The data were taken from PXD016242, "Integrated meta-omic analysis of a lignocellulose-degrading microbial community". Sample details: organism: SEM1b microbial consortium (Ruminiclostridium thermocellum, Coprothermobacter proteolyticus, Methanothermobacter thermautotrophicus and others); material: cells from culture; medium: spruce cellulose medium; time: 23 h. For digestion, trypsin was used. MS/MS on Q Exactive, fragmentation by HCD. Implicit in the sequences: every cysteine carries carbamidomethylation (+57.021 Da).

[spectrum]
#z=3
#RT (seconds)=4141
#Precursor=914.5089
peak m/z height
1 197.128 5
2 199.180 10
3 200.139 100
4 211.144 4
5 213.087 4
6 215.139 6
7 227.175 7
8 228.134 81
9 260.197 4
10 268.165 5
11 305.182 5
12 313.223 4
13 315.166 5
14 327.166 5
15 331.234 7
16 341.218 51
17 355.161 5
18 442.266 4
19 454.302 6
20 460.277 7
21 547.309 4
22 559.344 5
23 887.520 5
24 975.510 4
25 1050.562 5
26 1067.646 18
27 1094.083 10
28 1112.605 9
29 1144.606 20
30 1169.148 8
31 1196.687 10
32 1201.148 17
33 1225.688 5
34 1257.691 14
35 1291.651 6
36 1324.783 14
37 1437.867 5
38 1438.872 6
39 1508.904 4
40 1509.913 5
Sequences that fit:
1. NIIITSSEVM(+15.99)EAIKEPINAIVEAIK [firm]
PTMs: oxidation on M10
Formula: C121H209N29O40S
Mass error: +4.2 ppm
Intensity explained: 90%
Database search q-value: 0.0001
Protein: Cell shape-determining protein MreB (mreB, A3DBK0)
Organism: Acetivibrio thermocellus
Matched peaks: a2 = 200.139 | b2 = 228.134 | b3 = 341.218 | y21²⁺ = 1144.606 | y10 = 1067.646 | y22²⁺ = 1201.148 | y12 = 1324.783 | y23²⁺ = 1257.691 | y11 = 1196.687 | internal-II-CO = 199.180 | y20²⁺ = 1094.083 | y21-CH4SO²⁺ = 1112.605 | y22-CH4SO²⁺ = 1169.148 | y3 = 331.234 | y4 = 460.277 | internal-II = 227.175 | b4 = 454.302 | y13 13C = 1438.872 | internal-IT = 215.139 | y5 = 559.344 | y23-CH4SO²⁺ = 1225.688 | y13 = 1437.867 | internal-IT-H2O = 197.128 | y14 13C = 1509.913 | y19²⁺ = 1050.562 | y2 = 260.197 | y14 = 1508.904 | a3 = 313.223 | internal-PI = 211.144 | y4-H2O = 442.266